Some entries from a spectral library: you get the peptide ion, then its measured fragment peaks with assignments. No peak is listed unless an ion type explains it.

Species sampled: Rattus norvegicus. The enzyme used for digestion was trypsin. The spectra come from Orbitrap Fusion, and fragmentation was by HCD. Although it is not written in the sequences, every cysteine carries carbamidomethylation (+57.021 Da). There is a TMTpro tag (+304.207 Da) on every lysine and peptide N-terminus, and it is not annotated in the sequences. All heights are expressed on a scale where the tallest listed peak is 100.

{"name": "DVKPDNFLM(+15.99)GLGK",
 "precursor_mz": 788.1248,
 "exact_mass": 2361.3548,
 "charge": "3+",
 "ms2": [[1620.9219, 5.7, "b9-CH4SO"], [1347.7621, 13.0, "y10-CH4SO"], [1163.6909, 5.5, "b5"], [1135.6786, 8.3, "y8-CH4SO"], [1021.6337, 7.0, "y7-CH4SO"], [951.6113, 18.8, "b3"], [874.5668, 24.9, "y6-CH4SO"], [825.4817, 10.9, "y5"], [769.4469, 15.8, "b8^2"], [761.4838, 55.7, "y5-CH4SO"], [712.9053, 36.3, "b7^2"], [678.4467, 50.2, "y4"], [639.3714, 28.5, "b6^2"], [621.4247, 15.9, "y3"], [582.3491, 38.8, "b5^2"], [532.3776, 8.5, "internal VK"], [519.3094, 23.6, "b2"], [508.3412, 100.0, "y2"], [491.3148, 9.8, "a2"], [476.3091, 33.2, "b3^2"], [451.3196, 68.4, "y1"], [420.2409, 88.1, "b1"], [392.2460, 9.2, "a1"], [305.2141, 57.1, "cleaved tag"], [213.0871, 5.7, "internal PD"], [120.0809, 14.0, "imm(F)"]]}
Assignment confidence: confident, 99%

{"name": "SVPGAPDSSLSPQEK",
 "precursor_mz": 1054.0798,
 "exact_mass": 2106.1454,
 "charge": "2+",
 "ms2": [[1616.8468, 8.0, "y13"], [1391.7377, 8.7, "y10"], [1215.6511, 2.1, "b10"], [1179.6530, 8.0, "y8"], [1092.6172, 2.2, "y7"], [1005.5872, 3.2, "y6"], [928.5044, 2.6, "b7"], [892.5062, 16.8, "y5"], [874.4940, 2.7, "y5-H2O"], [805.4738, 57.2, "y4"], [787.4634, 2.3, "y4-H2O"], [716.4264, 16.2, "b5"], [708.4202, 3.1, "y3"], [691.3936, 2.4, "y3-NH3"], [688.4308, 12.9, "a5"], [645.3891, 13.4, "b4"], [588.3687, 2.3, "b3"], [580.3629, 14.8, "y2"], [562.3521, 2.5, "y2-H2O"], [525.2297, 2.3, "internal PGAPDS"], [491.3147, 53.5, "b2"], [473.3040, 18.2, "b2-H2O"], [463.3199, 24.5, "a2"], [451.3196, 29.3, "y1"], [438.1982, 4.1, "internal PGAPD"], [392.2461, 100.0, "b1"], [364.2511, 12.9, "a1"], [355.1606, 5.1, "internal PQE"], [305.2144, 12.1, "cleaved tag"], [300.1186, 5.6, "internal PDS"], [282.1083, 2.7, "internal PDS-H2O"], [226.1185, 5.6, "internal PQ"], [213.0869, 5.5, "internal PD"]]}
Assignment confidence: confident, 99%